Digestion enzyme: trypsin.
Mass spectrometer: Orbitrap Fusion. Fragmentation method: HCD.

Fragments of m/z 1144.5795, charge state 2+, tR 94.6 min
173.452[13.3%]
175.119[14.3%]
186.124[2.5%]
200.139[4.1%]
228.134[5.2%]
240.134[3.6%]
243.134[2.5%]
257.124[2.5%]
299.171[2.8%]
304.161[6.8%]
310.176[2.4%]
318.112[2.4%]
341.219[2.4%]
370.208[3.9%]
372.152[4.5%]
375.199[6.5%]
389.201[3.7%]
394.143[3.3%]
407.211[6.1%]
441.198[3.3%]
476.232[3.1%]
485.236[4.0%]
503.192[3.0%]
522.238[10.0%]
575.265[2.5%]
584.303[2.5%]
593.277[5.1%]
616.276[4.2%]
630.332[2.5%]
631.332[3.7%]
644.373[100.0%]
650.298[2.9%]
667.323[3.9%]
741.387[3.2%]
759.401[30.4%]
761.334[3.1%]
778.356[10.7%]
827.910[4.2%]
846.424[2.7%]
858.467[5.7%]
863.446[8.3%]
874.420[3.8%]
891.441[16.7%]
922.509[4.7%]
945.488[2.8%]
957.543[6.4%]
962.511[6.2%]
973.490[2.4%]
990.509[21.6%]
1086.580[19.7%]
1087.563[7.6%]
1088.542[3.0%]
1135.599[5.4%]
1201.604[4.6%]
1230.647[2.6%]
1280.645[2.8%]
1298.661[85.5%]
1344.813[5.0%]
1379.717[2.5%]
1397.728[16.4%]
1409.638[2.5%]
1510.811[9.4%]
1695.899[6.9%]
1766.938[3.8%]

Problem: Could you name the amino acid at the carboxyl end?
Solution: R, that is, arginine.

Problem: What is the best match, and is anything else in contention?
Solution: KFMDAGQLVPDEVVN[Deamidated]GLVAER
Confidence: firm, 99%

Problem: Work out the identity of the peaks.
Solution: y1 at 175.119; y2 at 304.161; y3 at 375.199; y6 at 644.373; y7 at 759.401; y8 at 858.467; y9 at 957.543; y10 at 1086.580; y11 at 1201.604; y12 at 1298.661; y13 at 1397.728; y14 at 1510.811; y16 at 1695.899; y17 at 1766.938; b3 at 407.211; b4 at 522.238; b5 at 593.277; b6 at 650.298; b7 at 778.356; b8 at 891.441; b9 at 990.509; b10 at 1087.563; y7-H2O at 741.387; y12-H2O at 1280.645; y13-H2O at 1379.717; b3-H2O at 389.201; b5-H2O at 575.265; b7-NH3 at 761.334; b8-NH3 at 874.420; b9-NH3 at 973.490; a8 at 863.446; a9 at 962.511; int AGQ at 257.124; int GQL at 299.171; int MDA at 318.112; int QLV at 341.219; int AGQL at 370.208; int DAGQ at 372.152; int FMD at 394.143; int VPDE at 441.198